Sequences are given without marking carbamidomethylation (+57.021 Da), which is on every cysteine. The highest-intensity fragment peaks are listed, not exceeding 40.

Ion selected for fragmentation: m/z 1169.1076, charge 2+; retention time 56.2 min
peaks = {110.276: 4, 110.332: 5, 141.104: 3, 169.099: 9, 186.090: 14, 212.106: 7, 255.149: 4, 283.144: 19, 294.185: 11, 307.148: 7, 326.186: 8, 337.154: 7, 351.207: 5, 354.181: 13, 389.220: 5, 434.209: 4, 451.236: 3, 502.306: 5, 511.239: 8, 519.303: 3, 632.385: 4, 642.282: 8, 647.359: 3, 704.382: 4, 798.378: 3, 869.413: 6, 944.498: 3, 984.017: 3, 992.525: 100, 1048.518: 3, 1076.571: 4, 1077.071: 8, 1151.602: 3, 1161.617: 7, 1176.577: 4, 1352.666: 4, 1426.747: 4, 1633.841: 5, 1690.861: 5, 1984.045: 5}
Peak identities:
992.525  y19(2+)
283.144  b3
186.090  b2
354.181  b4
294.185  internal PPV
169.099  internal PA
1077.071  y21(2+)+i
326.186  a4
511.239  y4
642.282  y5
307.148  y2
337.154  b4-17
212.106  internal NP
869.413  y7
1690.861  y16
1984.045  y19
1633.841  y15
351.207  internal PPVG
1352.666  y12
1076.571  y21(2+)
434.209  b5-17
704.382  b8
255.149  a3
519.303  internal PAPPVG
984.017  y19-17(2+)
141.104  internal PA-28
451.236  b5
647.359  b7
Best match: ANPAPPVGPALGQAQVNIMGFCK - 99%
Modified residues: only the fixed ones; Precursor neutral mass: 2336.201 Da; Residues the ladder does not order: A1-N2, P6-V7, P9-L11, G12-V16, N17-I18, G20-F21, C22-K23

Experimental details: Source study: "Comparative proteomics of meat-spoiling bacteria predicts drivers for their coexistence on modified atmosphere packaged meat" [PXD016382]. Sample conditions: material: bacterial cells; medium: meat simulation medium; time: exponential growth phase. Protein digestion was performed with trypsin. The instrument was Q Exactive HF-X, and the fragmentation method was HCD.